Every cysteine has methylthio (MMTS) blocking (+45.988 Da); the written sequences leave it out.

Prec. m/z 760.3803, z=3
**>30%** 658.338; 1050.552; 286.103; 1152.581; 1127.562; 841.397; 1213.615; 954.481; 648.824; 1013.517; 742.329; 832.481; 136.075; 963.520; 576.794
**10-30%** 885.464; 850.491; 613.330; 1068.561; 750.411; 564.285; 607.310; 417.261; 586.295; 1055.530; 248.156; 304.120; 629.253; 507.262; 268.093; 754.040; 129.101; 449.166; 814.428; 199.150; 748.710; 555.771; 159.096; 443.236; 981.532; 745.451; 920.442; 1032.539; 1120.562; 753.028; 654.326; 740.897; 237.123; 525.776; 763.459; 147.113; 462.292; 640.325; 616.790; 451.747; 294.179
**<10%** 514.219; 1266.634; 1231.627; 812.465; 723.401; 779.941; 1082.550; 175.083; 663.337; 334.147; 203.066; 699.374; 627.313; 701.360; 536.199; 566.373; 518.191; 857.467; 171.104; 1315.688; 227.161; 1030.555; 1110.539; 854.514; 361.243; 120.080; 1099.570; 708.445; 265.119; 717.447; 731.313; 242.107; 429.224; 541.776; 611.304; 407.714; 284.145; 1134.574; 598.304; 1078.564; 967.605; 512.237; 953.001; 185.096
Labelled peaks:
  147.11 y1
  294.18 y2
  514.22 y4
  742.33 y6
  841.40 y7
  954.48 y8
  1055.53 y9
  1152.58 y10
  576.79 y10^2+
  1266.63 y11
  417.26 b3
  814.43 b8
  407.71 b8^2+
  885.46 b9
  443.24 b9^2+
  1013.52 b10
  507.26 b10^2+
  1127.56 b11
  564.29 b11^2+
  663.34 b13^2+
  129.10 y1-H2O
  1134.57 y10-H2O
  1110.54 b11-NH3
  555.77 b11-NH3^2+
  654.33 b13-H2O^2+
  857.47 a9
  1099.57 a11
  120.08 immonium F
Likeliest peptide: IFRPGEGGAQNPTLVIDCAFK
Posterior probability: 99%
Other possibilities: none found
Modified residues: only the fixed ones | Theoretical neutral mass: 2278.1238 Da | Mass error: -2.1 ppm | Share of listed intensity explained: 32% | Bond coverage: 12 of 20 | Measured neutral mass: 2278.119 Da

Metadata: The enzyme used for digestion was trypsin. The data come from LTQ Orbitrap Elite.